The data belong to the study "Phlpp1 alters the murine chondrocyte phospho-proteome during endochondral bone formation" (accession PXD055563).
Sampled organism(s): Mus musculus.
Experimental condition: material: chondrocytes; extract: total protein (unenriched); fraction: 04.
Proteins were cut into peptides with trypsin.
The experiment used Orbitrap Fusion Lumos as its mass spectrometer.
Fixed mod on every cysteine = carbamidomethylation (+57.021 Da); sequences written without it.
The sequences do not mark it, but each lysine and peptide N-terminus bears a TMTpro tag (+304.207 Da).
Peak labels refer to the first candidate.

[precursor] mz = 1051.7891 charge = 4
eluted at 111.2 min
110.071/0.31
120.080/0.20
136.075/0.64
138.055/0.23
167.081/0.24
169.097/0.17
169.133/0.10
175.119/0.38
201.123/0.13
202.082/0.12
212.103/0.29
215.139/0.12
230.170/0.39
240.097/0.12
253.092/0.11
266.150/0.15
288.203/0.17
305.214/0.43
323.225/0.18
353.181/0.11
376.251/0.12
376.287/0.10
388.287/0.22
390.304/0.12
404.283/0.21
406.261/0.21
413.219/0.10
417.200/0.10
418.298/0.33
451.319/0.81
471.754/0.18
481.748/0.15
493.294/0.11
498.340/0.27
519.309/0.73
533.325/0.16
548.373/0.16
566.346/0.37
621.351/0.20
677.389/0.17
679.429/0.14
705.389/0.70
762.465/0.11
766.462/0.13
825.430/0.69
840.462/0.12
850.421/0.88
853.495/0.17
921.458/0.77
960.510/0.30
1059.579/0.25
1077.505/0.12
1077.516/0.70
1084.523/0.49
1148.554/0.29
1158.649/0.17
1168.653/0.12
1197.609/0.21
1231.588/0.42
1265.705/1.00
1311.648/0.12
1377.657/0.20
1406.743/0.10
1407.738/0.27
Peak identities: 120.080 F immonium, 136.075 Y immonium, 266.150 internal PPA, 305.214 tag ion, 406.261 b1, 413.219 internal PPAF, 451.319 y1, 493.294 b2, 566.346 y2, 621.351 b3, 679.429 y3, 766.462 y4, 850.421 b5, 853.495 y5, 921.458 b6, 1084.523 b7, 1168.653 y8, 1197.609 b8, 1265.705 y9, 1311.648 b9
Interpretation: TSQNDAYLNSPSLNFVTDNQTLPNPPAFSSIDK [90%]
Calculated monoisotopic mass: 4203.1257 Da; Bond coverage: 15 of 32; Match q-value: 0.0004; Observed mass: 4203.127 Da